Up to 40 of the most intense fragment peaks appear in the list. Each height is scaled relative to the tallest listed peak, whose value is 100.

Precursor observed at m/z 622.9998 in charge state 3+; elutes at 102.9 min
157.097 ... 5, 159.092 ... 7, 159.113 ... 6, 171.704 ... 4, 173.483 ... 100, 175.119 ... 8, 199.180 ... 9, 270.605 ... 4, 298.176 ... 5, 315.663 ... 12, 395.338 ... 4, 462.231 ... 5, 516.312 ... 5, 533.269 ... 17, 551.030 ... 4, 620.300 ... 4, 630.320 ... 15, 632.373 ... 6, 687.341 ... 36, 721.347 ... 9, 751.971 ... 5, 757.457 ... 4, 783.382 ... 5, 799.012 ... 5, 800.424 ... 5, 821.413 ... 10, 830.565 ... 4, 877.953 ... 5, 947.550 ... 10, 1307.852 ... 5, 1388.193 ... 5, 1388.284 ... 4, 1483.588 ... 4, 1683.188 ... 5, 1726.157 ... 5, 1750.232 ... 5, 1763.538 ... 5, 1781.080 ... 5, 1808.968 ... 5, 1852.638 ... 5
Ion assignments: {"y1 +R": 175.12, "y4 +SAE": 462.23, "y5 +A": 533.27, "y6 +P": 630.32, "y6++": 315.66, "y7 +G": 687.34, "y8 +L": 800.42, "a2": 199.18, "Imm-W": 159.09}
First choice: ILLFHEQWLGPASAER (0.90)
Modifications: none
Elemental formula: C87H131N23O23
Theoretical neutral mass: 1865.9788 Da
Precursor error: -0.7 ppm
Share of listed intensity explained: 31%
Bond coverage: 6 of 15
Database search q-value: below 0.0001
From protein: Uncharacterized protein (CHLRE_16g684900v5, A0A2K3CUT5)
Residues: 459-474
Species: Chlamydomonas reinhardtii
Neutral mass: 1865.978 Da
Stretches of unproven order: I1-W8, S13-E15

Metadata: The sample analysed here came from Chlamydomonas reinhardtii. The sample: material: soluble secretome of mating gametes; extract: SDS-PAGE gel slice, tryptic digest. Proteins were digested with trypsin. Fragmentation was carried out by HCD, with Orbitrap Fusion as the instrument.